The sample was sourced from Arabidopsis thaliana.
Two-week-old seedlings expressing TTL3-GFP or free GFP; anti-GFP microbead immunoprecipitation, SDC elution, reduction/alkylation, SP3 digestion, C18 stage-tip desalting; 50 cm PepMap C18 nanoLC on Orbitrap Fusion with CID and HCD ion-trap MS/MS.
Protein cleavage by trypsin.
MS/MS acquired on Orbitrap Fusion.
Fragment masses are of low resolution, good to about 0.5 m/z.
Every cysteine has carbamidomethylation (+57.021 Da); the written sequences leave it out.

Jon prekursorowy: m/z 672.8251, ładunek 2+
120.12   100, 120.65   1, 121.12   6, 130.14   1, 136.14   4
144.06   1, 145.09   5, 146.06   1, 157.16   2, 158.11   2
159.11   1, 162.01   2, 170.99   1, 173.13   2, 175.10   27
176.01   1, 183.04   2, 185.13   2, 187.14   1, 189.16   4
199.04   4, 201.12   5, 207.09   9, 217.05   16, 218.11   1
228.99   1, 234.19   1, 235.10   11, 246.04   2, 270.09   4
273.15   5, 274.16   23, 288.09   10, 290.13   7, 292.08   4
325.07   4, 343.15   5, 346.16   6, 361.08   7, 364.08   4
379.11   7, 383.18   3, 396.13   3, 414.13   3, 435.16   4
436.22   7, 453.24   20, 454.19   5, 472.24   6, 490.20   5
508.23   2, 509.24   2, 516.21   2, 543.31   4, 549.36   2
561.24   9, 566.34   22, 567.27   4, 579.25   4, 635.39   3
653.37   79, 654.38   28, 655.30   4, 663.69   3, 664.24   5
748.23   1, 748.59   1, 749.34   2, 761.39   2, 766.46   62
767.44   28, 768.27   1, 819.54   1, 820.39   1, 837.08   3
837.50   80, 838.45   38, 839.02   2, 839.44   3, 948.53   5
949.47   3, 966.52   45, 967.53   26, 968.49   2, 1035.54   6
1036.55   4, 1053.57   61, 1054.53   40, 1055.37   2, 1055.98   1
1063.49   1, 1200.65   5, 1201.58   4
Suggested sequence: GSFSEALSLYDR
Confidence: very high
Modifications: none; Molecular formula: C59H89N15O21; Monoisotopic mass: 1343.6357 Da; Precursor mass error: -0.1 ppm; Bond coverage: 10 of 11; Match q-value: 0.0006; Observed mass: 1343.636 Da
Ion assignments: F immonium (120.12), Y immonium (136.14), b(2) (145.09), y(1) (175.10), y(2)-17 (273.15), b(3)-18 (274.16), y(2) (290.13), b(3) (292.08), b(4) (379.11), y(3)-18 (435.16), y(3)-17 (436.22), y(3) (453.24), y(3) M+1 (454.19), b(5)-18 (490.20), b(5) (508.23), y(4)-17 (549.36), b(6)-18 (561.24), y(4) (566.34), y(4) M+1 (567.27), b(6) (579.25), y(5) (653.37), y(5) M+1 (654.38), y(6)-17 (749.34), y(6) (766.46), y(6) M+1 (767.44), y(7) (837.50), y(7) M+1 (838.45), y(8)-18 (948.53), y(8) (966.52), y(8) M+1 (967.53), y(9)-18 (1035.54), y(9) (1053.57), y(9) M+1 (1054.53), y(10) (1200.65), y(10) M+1 (1201.58)